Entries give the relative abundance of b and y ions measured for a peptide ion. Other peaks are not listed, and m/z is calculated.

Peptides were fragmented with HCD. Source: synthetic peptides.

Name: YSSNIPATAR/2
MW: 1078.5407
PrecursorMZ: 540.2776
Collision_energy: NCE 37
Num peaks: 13
175.119 12 y1
246.156 2 y2
251.103 10 b2
258.150 4 y5^2
347.204 2 y3
418.241 4 y4
452.178 3 b4
515.294 100 y5
565.262 2 b5
628.378 9 y6
742.421 9 y7
829.453 28 y8
916.485 18 y9

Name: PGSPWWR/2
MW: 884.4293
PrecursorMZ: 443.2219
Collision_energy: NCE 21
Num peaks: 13
155.081 41 b2
175.119 10 y1
242.114 75 b3
322.669 21 y4^2
339.166 1 b4
361.198 9 y2
366.185 19 y5^2
525.246 2 b5
547.278 11 y3
644.330 100 y4
711.325 4 b6
731.362 51 y5
788.384 87 y6

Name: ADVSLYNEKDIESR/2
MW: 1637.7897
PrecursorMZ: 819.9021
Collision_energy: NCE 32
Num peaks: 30
175.119 11 y1
187.071 16 b2
262.151 60 y2
286.140 31 b3
373.172 43 b4
391.194 18 y3
438.725 2 y7^2
486.256 13 b5
495.746 12 y8^2
504.278 51 y4
568.267 2 b10^2
577.278 38 y9^2
619.305 33 y5
633.820 26 y10^2
649.319 4 b6
677.336 48 y11^2
726.870 41 y12^2
747.400 37 y6
763.362 5 b7
784.384 8 y13^2
876.442 30 y7
892.405 5 b8
990.485 82 y8
1135.527 10 b10
1153.548 100 y9
1248.611 3 b11
1266.632 25 y10
1353.664 33 y11
1377.653 4 b12
1452.733 2 y12

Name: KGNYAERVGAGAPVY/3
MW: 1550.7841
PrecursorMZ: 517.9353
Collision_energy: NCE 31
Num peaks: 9
182.081 46 y1
281.150 1 y2
378.202 2 y3
523.773 1 b10^2
552.283 12 b11^2
587.802 100 b12^2
636.328 30 b13^2
685.862 36 b14^2
1174.596 4 b12

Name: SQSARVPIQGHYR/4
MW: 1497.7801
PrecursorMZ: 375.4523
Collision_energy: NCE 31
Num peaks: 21
175.119 33 y1
216.098 20 b2
238.124 15 y3^2
266.635 12 y4^2
290.824 1 y7^3
315.172 12 b6^2
330.664 2 y5^2
338.182 35 y2
387.206 1 y6^2
399.560 2 y10^3
428.570 14 y11^3
435.733 15 y7^2
475.241 21 y3
530.268 3 b5
532.263 100 y4
563.317 4 y9^2
598.836 9 y10^2
642.352 9 y11^2
660.321 86 y5
773.405 12 y6
870.458 5 y7

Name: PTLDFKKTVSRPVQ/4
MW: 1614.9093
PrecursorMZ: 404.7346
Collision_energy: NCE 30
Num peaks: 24
147.076 40 y1
199.108 45 b2
246.145 3 y2
312.192 9 b3
343.198 7 y3
397.240 14 y10^3
415.742 15 b7^2
425.247 15 b11^3
427.219 100 b4
457.598 18 b12^3
457.775 6 y8^2
466.266 4 b8^2
490.621 40 b13^3
499.299 8 y4
521.822 6 y9^2
574.287 4 b5
586.331 25 y5
595.356 4 y10^2
637.367 15 b11^2
652.870 9 y11^2
685.399 4 y6
702.382 4 b6
786.447 5 y7
914.542 3 y8

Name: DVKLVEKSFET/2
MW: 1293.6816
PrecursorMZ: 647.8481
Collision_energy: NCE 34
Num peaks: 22
120.066 55 y1
215.103 41 b2
249.108 10 y2
343.198 36 b3
396.177 5 y3
450.263 6 b8^2
456.282 100 b4
483.209 3 y4
523.798 3 b9^2
540.800 71 y9^2
555.350 24 b5
588.319 9 b10^2
590.335 15 y10^2
611.304 36 y5
684.393 12 b6
740.346 35 y6
812.488 5 b7
839.415 49 y7
899.520 6 b8
952.499 41 y8
1046.588 3 b9
1080.594 10 y9

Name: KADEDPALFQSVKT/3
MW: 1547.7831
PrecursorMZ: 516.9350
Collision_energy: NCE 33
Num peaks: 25
120.066 22 y1
200.139 2 b2
248.160 49 y2
280.122 4 b5^2
281.663 3 y5^2
315.166 10 b3
328.648 32 b6^2
347.229 9 y3
355.198 12 y6^2
364.167 5 b7^2
411.740 3 y7^2
420.709 2 b8^2
434.261 36 y4
494.243 2 b9^2
495.785 3 y9^2
559.236 100 b5
562.320 29 y5
601.788 2 b11^2
656.289 12 b6
709.388 41 y6
727.326 90 b7
822.472 19 y7
840.410 40 b8
893.509 2 y8
987.478 5 b9

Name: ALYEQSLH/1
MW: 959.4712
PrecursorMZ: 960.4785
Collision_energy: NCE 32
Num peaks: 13
156.077 100 y1
185.128 16 b2
269.161 34 y2
348.192 34 b3
356.193 54 y3
477.234 29 b4
484.251 21 y4
605.293 10 b5
613.294 19 y5
692.325 29 b6
776.357 23 y6
805.409 5 b7
889.441 3 y7